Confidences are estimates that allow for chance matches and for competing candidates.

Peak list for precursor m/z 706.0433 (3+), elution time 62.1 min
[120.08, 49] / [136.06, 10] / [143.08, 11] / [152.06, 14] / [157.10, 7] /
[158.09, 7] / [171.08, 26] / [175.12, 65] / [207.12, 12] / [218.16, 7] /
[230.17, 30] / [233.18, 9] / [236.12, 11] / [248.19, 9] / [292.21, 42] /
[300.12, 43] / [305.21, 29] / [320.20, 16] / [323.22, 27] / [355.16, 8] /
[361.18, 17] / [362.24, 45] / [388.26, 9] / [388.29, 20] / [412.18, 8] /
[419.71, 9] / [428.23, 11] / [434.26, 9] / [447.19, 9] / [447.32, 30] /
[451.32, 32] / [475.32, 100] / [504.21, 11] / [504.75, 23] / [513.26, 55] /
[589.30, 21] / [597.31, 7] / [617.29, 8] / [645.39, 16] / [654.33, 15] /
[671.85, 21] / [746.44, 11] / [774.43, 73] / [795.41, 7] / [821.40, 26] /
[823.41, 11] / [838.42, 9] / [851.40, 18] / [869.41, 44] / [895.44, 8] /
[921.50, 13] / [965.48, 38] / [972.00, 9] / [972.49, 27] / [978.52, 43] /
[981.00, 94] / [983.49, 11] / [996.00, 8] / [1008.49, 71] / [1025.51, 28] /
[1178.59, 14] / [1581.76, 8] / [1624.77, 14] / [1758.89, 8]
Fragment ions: [(175.12, "y1+ +R"), (361.18, "y3+ +GE"), (428.23, "y8++"), (1025.51, "y10+ +P[+15.9949]G"), (513.26, "y10++"), (671.85, "y13++ +FGL"), (821.40, "y16++ +P[+15.9949]GE"), (362.24, "b1+ +[+304.2071]-G"), (475.32, "b2+ +L"), (645.39, "b4+ +P[+15.9949]G"), (774.43, "b5+ +E"), (921.50, "b6+ +F"), (978.52, "b7+ +G"), (158.09, "y1-NH3+"), (597.31, "y5-NH3+"), (654.33, "y6-NH3+"), (838.42, "y8-NH3+"), (419.71, "y8-NH3++"), (895.44, "y9-NH3+"), (1008.49, "y10-NH3+"), (504.75, "y10-NH3++"), (1178.59, "y12-NH3+"), (1624.77, "y16-NH3+"), (447.32, "a2+"), (746.44, "a5+"), (143.08, "internal-P[+15.9949]G-CO"), (171.08, "internal-P[+15.9949]G"), (300.12, "internal-P[+15.9949]GE"), (355.16, "internal-P[+15.9949]GP[+15.9949]A"), (412.18, "internal-P[+15.9949]GP[+15.9949]AG"), (447.19, "internal-P[+15.9949]GEF"), (504.21, "internal-P[+15.9949]GEFG"), (617.29, "internal-P[+15.9949]GEFGL"), (120.08, "imm(F)"), (305.21, "cleaved tag")]
Assignment: [+304.2071]-GLP[+15.9949]GEFGLP[+15.9949]GP[+15.9949]AGPRGER (moderate)
Observed mass: 2115.108 Da

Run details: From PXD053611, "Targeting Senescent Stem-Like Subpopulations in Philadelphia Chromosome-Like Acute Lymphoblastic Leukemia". Species: Mus musculus. Sample conditions: run type: fraction series; material: leukemia cells from xenograft; health: CRLF2-rearranged Ph-like B-cell acute lymphoblastic leukemia; treatment: ruxolitinib in vivo; extract: TiO2 phosphopeptide enrichment; mixed channels: ruxolitinib 0, 3, 7, 28, 56 days in two xenograft models; fraction: 15. Protein digestion was performed with trypsin. Fragmentation was carried out by HCD, with Q Exactive HF as the instrument.